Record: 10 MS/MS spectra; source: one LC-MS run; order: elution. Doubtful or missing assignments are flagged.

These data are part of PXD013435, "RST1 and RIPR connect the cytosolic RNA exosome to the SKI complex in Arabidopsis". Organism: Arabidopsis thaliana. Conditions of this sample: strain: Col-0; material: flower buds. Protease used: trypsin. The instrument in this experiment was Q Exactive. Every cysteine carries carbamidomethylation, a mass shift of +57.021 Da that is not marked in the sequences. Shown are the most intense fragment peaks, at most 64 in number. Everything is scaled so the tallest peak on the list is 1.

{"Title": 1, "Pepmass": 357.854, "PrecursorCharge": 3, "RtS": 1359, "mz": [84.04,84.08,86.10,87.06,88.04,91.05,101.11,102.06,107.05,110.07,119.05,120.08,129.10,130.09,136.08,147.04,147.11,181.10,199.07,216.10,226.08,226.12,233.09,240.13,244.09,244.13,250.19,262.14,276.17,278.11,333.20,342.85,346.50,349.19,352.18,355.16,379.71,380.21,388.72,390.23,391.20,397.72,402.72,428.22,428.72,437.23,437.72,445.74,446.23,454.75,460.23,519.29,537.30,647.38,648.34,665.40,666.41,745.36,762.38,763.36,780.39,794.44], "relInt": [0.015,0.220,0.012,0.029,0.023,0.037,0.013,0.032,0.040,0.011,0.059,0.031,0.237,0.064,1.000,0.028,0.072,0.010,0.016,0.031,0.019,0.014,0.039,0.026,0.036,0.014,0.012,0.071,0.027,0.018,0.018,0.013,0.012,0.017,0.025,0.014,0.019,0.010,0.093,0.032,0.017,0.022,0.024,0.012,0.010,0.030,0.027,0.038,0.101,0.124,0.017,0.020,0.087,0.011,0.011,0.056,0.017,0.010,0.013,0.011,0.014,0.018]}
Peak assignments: -
Proposed sequence: not identified

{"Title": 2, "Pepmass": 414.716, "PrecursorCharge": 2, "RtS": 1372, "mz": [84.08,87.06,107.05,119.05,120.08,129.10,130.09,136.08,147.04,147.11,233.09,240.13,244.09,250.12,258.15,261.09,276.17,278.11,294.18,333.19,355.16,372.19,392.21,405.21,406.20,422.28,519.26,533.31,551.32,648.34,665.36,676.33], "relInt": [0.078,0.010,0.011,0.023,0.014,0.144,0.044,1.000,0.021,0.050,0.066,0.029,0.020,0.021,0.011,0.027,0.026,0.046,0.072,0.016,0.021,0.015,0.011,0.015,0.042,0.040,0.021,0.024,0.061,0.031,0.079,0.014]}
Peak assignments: y1 +K = 147.11; y2 +F = 294.18; y4 +KE = 551.32; y6 +GG = 665.36; y6++ = 333.19; b3 +YGG = 278.11; b4 +K = 406.20; y1-H2O = 129.10; y1-NH3 = 130.09; y2-H2O = 276.17; y3-H2O = 405.21; y4-H2O = 533.31; y6-NH3 = 648.34; a3 = 250.12; internal KE-H2O = 240.13; internal KE = 258.15; internal GGKE = 372.19; imm K-NH3 = 84.08; imm F = 120.08; imm Y = 136.08
Proposed sequence: YGGKEFK, probability 85%
PTMs: none | Theoretical neutral mass: 827.4178 Da | Share of listed intensity explained: 86% | Bonds covered: 5 of 6

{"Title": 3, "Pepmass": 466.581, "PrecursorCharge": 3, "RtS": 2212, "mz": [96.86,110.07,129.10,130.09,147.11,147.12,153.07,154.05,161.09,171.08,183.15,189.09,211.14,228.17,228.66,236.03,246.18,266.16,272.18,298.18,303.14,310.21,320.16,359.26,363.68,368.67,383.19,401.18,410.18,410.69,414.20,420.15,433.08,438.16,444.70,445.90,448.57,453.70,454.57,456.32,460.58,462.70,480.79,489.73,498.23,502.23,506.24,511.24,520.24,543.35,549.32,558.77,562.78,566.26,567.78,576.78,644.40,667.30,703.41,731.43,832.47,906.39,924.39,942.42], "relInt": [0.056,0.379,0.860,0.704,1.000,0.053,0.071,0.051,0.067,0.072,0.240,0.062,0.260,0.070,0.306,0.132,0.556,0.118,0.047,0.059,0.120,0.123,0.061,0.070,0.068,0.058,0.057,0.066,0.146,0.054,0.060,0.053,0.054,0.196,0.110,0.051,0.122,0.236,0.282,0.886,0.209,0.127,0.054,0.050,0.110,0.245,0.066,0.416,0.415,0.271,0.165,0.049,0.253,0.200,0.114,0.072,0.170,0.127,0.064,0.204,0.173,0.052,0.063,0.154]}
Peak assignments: -
Proposed sequence: no reliable match

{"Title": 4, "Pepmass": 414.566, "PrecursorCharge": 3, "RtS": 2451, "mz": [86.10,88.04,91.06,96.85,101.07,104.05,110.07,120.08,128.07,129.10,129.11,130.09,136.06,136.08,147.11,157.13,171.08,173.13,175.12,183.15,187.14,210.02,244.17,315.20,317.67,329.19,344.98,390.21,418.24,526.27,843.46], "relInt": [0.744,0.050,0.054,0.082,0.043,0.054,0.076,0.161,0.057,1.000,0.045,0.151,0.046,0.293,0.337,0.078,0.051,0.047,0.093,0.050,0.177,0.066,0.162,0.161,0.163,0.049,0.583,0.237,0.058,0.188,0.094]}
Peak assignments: -
Proposed sequence: unknown

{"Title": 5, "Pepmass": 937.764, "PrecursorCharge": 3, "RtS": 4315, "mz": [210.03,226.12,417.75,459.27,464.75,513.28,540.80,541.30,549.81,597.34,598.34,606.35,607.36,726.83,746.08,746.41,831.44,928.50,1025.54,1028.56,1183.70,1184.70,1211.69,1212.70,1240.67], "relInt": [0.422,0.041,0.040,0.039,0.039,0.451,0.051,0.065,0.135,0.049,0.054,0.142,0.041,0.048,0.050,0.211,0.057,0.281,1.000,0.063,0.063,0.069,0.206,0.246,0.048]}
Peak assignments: -
Proposed sequence: no peptide assigned

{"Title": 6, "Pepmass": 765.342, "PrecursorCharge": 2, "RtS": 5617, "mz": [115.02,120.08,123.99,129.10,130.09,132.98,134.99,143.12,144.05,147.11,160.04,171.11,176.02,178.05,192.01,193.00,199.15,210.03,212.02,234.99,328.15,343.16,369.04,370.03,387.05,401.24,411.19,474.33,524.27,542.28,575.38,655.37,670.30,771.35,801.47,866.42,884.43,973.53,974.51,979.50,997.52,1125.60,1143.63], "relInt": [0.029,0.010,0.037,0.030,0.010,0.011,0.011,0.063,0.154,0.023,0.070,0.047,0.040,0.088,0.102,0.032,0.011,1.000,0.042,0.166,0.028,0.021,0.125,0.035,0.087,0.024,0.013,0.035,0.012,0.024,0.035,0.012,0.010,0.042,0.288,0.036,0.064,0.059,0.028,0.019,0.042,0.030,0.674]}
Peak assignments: -
Proposed sequence: unassigned

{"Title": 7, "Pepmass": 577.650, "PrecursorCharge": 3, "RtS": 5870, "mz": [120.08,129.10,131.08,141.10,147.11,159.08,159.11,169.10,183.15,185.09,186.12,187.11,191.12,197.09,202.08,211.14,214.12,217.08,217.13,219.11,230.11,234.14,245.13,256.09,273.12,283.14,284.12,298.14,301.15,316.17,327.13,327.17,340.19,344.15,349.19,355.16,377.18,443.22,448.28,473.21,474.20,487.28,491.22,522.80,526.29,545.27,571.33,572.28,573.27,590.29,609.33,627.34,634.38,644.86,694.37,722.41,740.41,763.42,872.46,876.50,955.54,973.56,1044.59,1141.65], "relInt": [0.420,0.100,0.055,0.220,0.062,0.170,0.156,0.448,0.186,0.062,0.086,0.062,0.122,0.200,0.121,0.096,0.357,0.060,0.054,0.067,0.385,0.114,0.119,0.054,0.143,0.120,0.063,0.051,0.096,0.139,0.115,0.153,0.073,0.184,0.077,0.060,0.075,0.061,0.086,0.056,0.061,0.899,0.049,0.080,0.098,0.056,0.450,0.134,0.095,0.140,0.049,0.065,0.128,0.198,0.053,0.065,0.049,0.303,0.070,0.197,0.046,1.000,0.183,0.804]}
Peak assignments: -
Proposed sequence: unknown

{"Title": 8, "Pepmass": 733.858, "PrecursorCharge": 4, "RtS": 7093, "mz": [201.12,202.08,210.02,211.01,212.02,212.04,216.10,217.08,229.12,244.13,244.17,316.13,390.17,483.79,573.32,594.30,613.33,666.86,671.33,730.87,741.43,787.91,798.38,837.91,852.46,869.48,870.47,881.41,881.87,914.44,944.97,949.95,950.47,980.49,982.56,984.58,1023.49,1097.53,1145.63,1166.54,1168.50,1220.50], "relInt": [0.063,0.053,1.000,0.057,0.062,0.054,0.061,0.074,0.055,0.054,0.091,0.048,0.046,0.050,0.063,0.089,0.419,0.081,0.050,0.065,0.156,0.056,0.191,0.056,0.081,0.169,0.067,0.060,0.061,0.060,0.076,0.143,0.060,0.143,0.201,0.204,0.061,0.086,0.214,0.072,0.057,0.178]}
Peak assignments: -
Proposed sequence: none found

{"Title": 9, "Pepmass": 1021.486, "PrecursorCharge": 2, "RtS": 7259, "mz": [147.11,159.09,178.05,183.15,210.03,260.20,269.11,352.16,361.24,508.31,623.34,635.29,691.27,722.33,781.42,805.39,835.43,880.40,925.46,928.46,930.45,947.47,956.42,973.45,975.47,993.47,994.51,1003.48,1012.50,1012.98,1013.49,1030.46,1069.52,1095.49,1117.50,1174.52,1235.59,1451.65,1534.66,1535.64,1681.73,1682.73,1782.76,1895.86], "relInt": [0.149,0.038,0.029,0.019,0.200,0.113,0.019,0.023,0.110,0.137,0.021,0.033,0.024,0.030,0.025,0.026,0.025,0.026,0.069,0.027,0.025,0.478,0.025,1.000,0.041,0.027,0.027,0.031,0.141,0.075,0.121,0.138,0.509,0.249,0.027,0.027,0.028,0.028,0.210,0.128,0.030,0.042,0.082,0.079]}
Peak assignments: -
Proposed sequence: unidentified

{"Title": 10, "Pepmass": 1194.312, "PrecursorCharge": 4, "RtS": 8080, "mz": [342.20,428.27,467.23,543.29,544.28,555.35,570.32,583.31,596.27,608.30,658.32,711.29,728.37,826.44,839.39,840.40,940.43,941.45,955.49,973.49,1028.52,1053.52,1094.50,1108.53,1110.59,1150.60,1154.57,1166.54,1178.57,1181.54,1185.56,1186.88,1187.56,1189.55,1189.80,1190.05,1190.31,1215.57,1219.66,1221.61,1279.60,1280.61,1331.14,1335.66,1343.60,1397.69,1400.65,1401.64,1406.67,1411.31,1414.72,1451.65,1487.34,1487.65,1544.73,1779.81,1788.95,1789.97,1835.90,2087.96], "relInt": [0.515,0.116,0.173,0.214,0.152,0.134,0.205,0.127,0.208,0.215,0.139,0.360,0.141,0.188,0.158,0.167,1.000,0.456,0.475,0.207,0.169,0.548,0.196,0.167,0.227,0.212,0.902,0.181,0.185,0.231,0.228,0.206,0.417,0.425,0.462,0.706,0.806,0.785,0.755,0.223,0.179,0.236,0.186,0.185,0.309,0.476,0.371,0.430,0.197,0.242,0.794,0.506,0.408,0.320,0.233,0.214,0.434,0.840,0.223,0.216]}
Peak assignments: -
Proposed sequence: none found